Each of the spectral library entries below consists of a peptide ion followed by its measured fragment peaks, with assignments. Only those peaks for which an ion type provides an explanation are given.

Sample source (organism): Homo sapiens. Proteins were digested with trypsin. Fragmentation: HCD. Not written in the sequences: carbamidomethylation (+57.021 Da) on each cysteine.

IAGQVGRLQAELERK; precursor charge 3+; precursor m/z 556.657
- 101.071	4 "Imm-Q"
- 102.055	3 "Imm-E"
- 129.066	2 "int(AG)"
- 129.102	9 "y1-H2O"
- 130.086	2 "y1-NH3"
- 147.113	4 "y1"
- 157.133	32 "a2"
- 185.128	25 "b2"
- 186.087	5 "int(GQ)"
- 242.149	3 "b3"
- 257.124	4 "int(AGQ)"
- 303.214	4 "y2"
- 356.192	2 "int(AGQV)"
- 370.209	2 "b4"
- 432.256	2 "y3"
- 495.284	1 "y13+++"
- 518.962	1 "y14+++"
- 519.297	1 "y14+++ 13C"
- 545.343	4 "y4"
- 571.836	1 "y9++"
- 591.836	2 "y10-NH3++"
- 600.346	25 "y10++"
- 641.367	2 "y11-NH3++"
- 649.880	30 "y11++"
- 674.382	2 "y5"
- 705.394	5 "y12-NH3++"
- 733.416	3 "y13-H2O++"
- 733.908	13 "y13-NH3++"
- 742.419	100 "y13++"
- 745.423	4 "y6"
- 768.931	2 "y14-H2O++"
- 769.428	8 "y14-NH3++"
- 777.937	84 "y14++"
- 873.482	1 "y7"
How sure: 99%

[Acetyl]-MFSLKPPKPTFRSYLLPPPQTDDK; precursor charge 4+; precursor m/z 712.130
- 101.071	6 "Imm-Q"
- 104.053	19 "Imm-M"
- 120.081	100 "Imm-F"
- 129.102	72 "y1-H2O"
- 130.086	12 "y1-NH3"
- 136.076	18 "Imm-Y"
- 146.063	21 "a1"
- 147.113	21 "y1"
- 174.058	12 "b1"
- 226.154	7 "int(KP)"
- 235.106	6 "int(FS)"
- 242.186	8 "int(LK)"
- 262.139	19 "y2"
- 321.127	14 "b2"
- 323.207	35 "int(KPP)"
- 390.148	24 "b3-H2O"
- 400.693	19 "y7++"
- 408.158	12 "b3"
- 449.219	62 "y8++"
- 478.209	7 "y4"
- 503.229	13 "b4-H2O"
- 636.297	11 "int(PPPQTD)"
- 703.321	40 "y6"
- 733.061	14 "y19+++"
- 800.378	58 "y7"
- 842.464	9 "y22+++"
- 897.430	57 "y8"
- 918.496	26 "b15++"
- 937.986	15 "y16++"
- 975.038	37 "b16++"
- 1099.087	16 "y19++"
How sure: 99%

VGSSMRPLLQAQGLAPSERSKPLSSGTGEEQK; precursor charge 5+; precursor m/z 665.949
- 101.071	29 "Imm-Q"
- 129.102	29 "a2"
- 147.113	12 "y1"
- 157.097	48 "b2"
- 171.113	13 "int(GL)"
- 200.103	23 "int(QA)"
- 211.144	10 "int(PL)"
- 242.149	12 "int(LQ)"
- 244.129	8 "b3"
- 257.124	10 "int(AQG)"
- 258.144	10 "y2-NH3"
- 275.171	12 "y2"
- 526.290	10 "b10-H2O++"
- 535.293	17 "b10++"
- 566.777	18 "y11++"
- 606.306	29 "y17+++"
- 629.984	21 "y18+++"
- 685.362	11 "int(PSERSK)"
- 686.686	44 "y20+++"
- 729.372	25 "y21+++"
- 748.344	11 "y7"
- 753.051	25 "y22+++"
- 828.437	17 "b8"
- 835.379	12 "y8"
- 900.448	10 "y17-NH3++"
- 908.954	100 "y17++"
- 922.409	22 "y9"
- 941.522	34 "b9"
- 944.472	55 "y18++"
- 1001.015	13 "y19++"
- 1029.527	56 "y20++"
- 1069.578	13 "b10"
- 1093.553	13 "y21++"
- 1129.067	11 "y22++"
- 1132.549	18 "y11"
How sure: 99%

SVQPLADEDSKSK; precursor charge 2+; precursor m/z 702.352
- 101.071	46 "Imm-Q"
- 102.055	2 "Imm-E"
- 129.102	7 "y1-H2O"
- 130.086	2 "y1-NH3"
- 147.112	3 "y1"
- 159.112	52 "a2"
- 183.149	6 "int(PL-CO)"
- 187.107	36 "b2"
- 211.143	3 "int(PL)"
- 216.134	3 "y2-H2O"
- 228.133	2 "int(VQ)"
- 234.144	7 "y2"
- 282.179	2 "int(PLA)"
- 287.170	2 "a3"
- 315.165	20 "b3"
- 339.201	2 "int(QPL)"
- 397.207	3 "int(PLAD)"
- 440.207	1 "y8++"
- 449.271	8 "y4"
- 496.746	3 "y9++"
- 545.273	26 "y10++"
- 546.287	1 "y5-H2O"
- 564.295	4 "y5"
- 600.298	32 "y11-H2O++"
- 600.793	37 "y11-NH3++"
- 609.300	2 "y11++"
- 641.271	4 "int(PLADED)"
- 675.330	2 "y6-H2O"
- 693.337	7 "y6"
- 790.351	1 "y7-H2O"
- 808.366	11 "y7"
- 861.385	2 "y8-H2O"
- 879.403	18 "y8"
- 992.489	9 "y9"
- 1071.523	6 "y10-H2O"
- 1072.509	2 "y10-NH3"
- 1089.539	100 "y10"
- 1200.568	8 "y11-NH3"
- 1217.592	2 "y11"
How sure: 99%